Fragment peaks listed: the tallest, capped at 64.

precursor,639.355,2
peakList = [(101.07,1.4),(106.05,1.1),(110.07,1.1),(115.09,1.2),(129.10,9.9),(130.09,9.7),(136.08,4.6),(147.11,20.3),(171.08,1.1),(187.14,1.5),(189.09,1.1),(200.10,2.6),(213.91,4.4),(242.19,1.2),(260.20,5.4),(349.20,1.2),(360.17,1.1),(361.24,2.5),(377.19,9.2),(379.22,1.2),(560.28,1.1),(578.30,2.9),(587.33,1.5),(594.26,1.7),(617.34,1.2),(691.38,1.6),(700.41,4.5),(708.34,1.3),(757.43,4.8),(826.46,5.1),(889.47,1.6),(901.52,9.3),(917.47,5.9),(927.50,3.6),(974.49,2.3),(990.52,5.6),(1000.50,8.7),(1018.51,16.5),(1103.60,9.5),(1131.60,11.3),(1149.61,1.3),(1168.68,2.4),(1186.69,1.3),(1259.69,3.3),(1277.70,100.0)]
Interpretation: YGRPLLGC(cam)TIK
Reliability: very high, 99%
Could also be: none
Molecular formula: C57H96N16O15S | Share of listed intensity explained: 86% | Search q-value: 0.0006 | Order not fixed by the main ion series: Y1-R3, P4-L5
Labelled peaks: {"129.10": "y1-H2O", "130.09": "y1-NH3", "136.08": "immonium Y", "147.11": "y1", "242.19": "y2-H2O", "260.20": "y2", "349.20": "a3", "360.17": "b3-NH3", "361.24": "y3", "377.19": "b3", "379.22": "b7++", "578.30": "y5", "587.33": "b5", "691.38": "y6", "700.41": "b6", "757.43": "b7", "889.47": "a8", "901.52": "y8", "917.47": "b8", "990.52": "a9", "1000.50": "b9-H2O", "1018.51": "b9", "1103.60": "a10", "1131.60": "b10", "1277.70": "parent"}

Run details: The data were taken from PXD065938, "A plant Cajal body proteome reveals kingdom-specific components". Species: Nicotiana benthamiana. Recorded for this sample: material: leaf; extract: streptavidin-enriched biotinylated proteins; treatment: biotin labelling; method: Q Exactive HF, top7; pooled peak list. Proteins were proteolysed with trypsin. These are deconvoluted peaks, so an ion of higher charge, the precursor included, can appear at its 1+ m/z.